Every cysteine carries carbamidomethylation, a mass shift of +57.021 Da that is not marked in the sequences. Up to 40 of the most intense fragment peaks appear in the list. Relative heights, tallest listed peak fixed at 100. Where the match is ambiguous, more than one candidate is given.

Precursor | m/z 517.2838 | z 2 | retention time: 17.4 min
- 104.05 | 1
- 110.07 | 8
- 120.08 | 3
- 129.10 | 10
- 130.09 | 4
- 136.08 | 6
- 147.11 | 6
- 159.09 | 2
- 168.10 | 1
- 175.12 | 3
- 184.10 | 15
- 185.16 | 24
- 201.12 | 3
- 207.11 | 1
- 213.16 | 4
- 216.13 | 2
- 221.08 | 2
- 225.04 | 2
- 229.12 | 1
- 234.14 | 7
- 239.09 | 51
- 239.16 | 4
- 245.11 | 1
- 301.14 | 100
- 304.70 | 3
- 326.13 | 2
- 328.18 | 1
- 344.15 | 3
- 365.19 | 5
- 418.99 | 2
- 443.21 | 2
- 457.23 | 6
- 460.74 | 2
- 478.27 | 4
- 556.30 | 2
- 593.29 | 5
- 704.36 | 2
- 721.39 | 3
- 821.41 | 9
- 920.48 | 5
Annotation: 104.05 immonium M; 129.10 y1-H2O; 130.09 y1-NH3; 147.11 y1; 185.16 a2; 213.16 b2; 216.13 y2-H2O; 234.14 y2; 365.19 y3; 443.21 internal-VK[Succinyl]D; 457.23 internal-K[Succinyl]DL; 460.74 y7(2+); 478.27 y4; 556.30 b4; 593.29 y5; 821.41 y6; 920.48 y7
Top candidate: IVK[Succinyl]DLMSK
Certainty: 99%
Competing matches: n/a
Elemental formula: C45H80N10O15S
Monoisotopic mass: 1032.5525 Da
Error: +0.5 ppm
Backbone bonds with an ion: 7 of 7

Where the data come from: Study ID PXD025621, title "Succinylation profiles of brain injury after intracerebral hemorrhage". The material is from Mus musculus. Brain tissue lysed in urea buffer with nicotinamide and trichostatin A, trypsin-digested, succinyllysine peptides enriched with antibody beads, C18 ZipTip desalting; EASY-nLC 1200 reverse-phase gradient, Q Exactive HF(-X) data-dependent HCD, label-free quantification. Experimental condition: strain: C57BL/6; material: brain tissue; treatment: sham (saline injection); time: 3 days after surgery; extract: succinyllysine-enriched peptides. The protease used was trypsin. Tandem mass spectra were obtained on Q Exactive HF by means of HCD fragmentation.